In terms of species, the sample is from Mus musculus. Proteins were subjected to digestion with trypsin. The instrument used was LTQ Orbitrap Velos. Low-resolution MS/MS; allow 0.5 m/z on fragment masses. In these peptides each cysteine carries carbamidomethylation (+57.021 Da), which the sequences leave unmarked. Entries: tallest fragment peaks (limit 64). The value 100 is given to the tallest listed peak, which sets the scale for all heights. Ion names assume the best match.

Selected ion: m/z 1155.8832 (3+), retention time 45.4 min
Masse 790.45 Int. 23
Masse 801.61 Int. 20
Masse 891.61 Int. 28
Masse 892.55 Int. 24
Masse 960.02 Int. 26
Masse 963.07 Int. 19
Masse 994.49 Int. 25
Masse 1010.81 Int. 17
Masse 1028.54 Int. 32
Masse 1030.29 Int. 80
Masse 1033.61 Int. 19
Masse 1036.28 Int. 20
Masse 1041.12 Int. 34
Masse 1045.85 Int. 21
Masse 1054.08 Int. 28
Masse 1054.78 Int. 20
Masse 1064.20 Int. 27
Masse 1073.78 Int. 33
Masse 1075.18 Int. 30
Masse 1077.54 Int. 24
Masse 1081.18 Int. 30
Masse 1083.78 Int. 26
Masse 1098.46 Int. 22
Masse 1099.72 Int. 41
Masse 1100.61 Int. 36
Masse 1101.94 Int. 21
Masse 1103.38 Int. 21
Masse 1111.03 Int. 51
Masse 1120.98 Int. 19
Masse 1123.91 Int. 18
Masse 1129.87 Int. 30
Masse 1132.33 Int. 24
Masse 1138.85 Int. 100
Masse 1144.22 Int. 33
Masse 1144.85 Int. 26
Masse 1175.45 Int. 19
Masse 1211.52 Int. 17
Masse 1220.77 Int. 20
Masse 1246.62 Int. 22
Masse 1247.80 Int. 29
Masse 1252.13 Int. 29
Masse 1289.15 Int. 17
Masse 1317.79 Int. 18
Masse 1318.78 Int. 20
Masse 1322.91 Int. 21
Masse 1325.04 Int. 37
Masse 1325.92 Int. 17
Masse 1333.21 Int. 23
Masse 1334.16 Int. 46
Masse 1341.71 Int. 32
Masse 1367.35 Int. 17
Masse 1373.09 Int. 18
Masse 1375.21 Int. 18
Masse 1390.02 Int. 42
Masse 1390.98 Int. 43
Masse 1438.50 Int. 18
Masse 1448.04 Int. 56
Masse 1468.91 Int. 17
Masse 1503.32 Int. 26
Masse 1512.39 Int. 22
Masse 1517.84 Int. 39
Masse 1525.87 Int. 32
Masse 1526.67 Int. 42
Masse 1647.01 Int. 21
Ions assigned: y6+ = 790.45 | y7+ = 891.61 | y8+ = 1028.54 | y9+ = 1099.72 | y10+ = 1246.62 | y11+ = 1317.79 | y13+ = 1517.84 | y21++ = 1138.85 | y24++ = 1333.21 | y25++ = 1390.02 | b7+ = 801.61 | b9+ = 1077.54 | b14+ = 1647.01 | b19++ = 1010.81 | b20++ = 1075.18 | b28++ = 1525.87 | y30+++ or b21-H2O++ = 1101.94 | y9+ isotope = 1100.61
Hits:
1. YGSHKDLYILMSHTSGSAAEAFAHTMQDLQR: fairly confident, 90%
Modifications: none
Monoisotopic mass: 3464.6242 Da
Error: +1.0 ppm
Explained intensity: 31%
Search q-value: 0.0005
Observed mass: 3464.628 Da
Order not shown by the fragments: Y1-D6, Y8-I9, M11-T14, S15-A18, M26-D28, L29-R31